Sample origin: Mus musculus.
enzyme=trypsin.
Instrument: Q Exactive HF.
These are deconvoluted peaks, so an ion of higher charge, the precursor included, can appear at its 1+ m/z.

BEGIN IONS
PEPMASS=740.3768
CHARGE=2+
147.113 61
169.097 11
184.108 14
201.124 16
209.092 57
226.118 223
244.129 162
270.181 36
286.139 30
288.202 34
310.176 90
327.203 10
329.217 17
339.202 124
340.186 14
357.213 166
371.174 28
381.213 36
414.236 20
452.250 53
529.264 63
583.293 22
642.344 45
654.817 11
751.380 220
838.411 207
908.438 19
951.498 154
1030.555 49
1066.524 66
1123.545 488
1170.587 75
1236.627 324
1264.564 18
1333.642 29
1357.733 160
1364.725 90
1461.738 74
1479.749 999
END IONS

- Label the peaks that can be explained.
  147.113 (y1), 169.097 (internal-PA), 201.124 (internal-LS), 226.118 (b2-H2O), 244.129 (b2), 286.139 (internal-LGD), 310.176 (y2), 329.217 (a3), 339.202 (b3-H2O), 340.186 (b3-NH3), 357.213 (b3), 371.174 (internal-PAMA), 381.213 (y3), 414.236 (b4), 452.250 (y4), 529.264 (b5), 583.293 (y5), 642.344 (b6), 751.380 (y7), 838.411 (y8), 951.498 (y9), 1066.524 (y10), 1123.545 (y11), 1170.587 (b12), 1236.627 (y12), 1333.642 (b13), 1364.725 (y13), 1479.749 (parent)

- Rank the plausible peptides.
  DKLGDLSPAMAAYK, probability 0.99

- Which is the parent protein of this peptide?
  Gem-associated protein 5 (Gemin5, Q8BX17), residues 1260 to 1273.

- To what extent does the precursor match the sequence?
  The calculated m/z comes out at 740.3792, for an error of -3.3 ppm.

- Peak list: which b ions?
  b2, b3, b4, b5, b6, b12 and b13.